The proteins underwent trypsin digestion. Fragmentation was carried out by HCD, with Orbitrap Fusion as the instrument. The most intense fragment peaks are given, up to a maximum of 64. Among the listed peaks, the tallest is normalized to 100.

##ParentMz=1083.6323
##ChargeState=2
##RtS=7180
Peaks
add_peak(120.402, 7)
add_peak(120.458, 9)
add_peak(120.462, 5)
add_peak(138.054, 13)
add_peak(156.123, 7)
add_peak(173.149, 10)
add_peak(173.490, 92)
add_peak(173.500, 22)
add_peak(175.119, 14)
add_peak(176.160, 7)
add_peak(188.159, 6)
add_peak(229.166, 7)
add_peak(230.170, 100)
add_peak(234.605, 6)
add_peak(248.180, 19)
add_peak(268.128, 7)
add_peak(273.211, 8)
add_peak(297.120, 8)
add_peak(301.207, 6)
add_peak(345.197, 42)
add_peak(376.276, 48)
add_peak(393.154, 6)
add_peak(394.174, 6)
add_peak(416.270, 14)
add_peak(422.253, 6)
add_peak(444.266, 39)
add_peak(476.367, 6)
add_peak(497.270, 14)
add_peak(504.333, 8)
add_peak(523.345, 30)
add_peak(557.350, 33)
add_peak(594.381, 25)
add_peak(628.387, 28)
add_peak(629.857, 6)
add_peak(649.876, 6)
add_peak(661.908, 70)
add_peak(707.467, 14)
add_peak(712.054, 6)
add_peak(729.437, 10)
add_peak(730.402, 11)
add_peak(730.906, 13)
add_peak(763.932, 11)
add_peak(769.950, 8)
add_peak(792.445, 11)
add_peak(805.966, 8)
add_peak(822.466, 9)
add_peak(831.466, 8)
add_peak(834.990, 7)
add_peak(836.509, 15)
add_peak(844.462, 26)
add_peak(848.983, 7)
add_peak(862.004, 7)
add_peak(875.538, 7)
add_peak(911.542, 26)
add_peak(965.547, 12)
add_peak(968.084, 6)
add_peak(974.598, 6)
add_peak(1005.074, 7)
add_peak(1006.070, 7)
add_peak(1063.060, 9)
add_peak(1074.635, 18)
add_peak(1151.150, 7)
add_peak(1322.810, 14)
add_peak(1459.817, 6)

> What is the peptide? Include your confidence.
[TMT6plex]-DVIATDK[TMT6plex]EEIAFK[TMT6plex] (prob. 99%)

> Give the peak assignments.
y1 (376.276); y2 (523.345); y3 (594.381); y4 (707.467); y5 (836.509); y6 (965.547); y7 (1322.810); y7++ (661.908); y9++ (769.950); y11++ (862.004); y12++ (911.542); b1 (345.197); b2 (444.266); b3 (557.350); b4 (628.387); b5 (729.437); b6 (844.462); b9 (1459.817); b9++ (730.402); b11++ (822.466); a2 (416.270); precursor-H2O++ (1074.635); tag ion (230.170); b9++ isotope (730.906)

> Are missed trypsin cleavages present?
1, C-terminal to K7.

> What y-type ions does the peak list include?
y1, y2, y3, y4, y5, y6, y7, y9, y11 and y12.